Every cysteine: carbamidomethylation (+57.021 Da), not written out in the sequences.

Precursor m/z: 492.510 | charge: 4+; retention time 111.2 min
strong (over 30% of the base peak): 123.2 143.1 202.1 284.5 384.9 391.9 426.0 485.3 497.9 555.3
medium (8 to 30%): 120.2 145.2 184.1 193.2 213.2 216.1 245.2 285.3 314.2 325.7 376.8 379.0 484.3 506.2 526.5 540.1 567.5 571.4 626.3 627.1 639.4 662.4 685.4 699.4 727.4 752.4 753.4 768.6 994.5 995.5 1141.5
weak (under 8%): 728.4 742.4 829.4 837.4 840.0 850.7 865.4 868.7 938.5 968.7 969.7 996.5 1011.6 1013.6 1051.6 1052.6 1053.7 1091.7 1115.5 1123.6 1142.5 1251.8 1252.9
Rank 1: RDHMVLLEFVTAAGITHG
Posterior probability: 99%
Modifications: none
Calculated monoisotopic mass: 1966.0095 Da
Protein: Green fluorescent protein (GFP, P42212)
Protein's organism: Aequorea victoria
Precursor neutral mass: 1966.011 Da
Termini: one end was not made by the enzyme
Peak annotations:
213.2 y2+
314.2 y3+
484.3 y5+
555.3 y6+
626.3 y7+
727.4 y8+
540.1 b4+
639.4 b5+
752.4 b6+
376.8 b6++
865.4 b7+
994.5 b8+
497.9 b8++
1141.5 b9+
571.4 b9++
742.4 b13++
662.4 b11-H2O++
837.4 a7+
120.2 imm(F)
728.4 y8+ isotope
995.5 b8+ isotope
1142.5 b9+ isotope

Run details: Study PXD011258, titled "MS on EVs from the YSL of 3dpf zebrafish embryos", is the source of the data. In terms of species, the sample is from Danio rerio. The sample: material: extracellular vesicles. The digest was prepared with trypsin. Instrument: LTQ Orbitrap (fragmentation by HCD). Fragment tolerance: 0.5 m/z.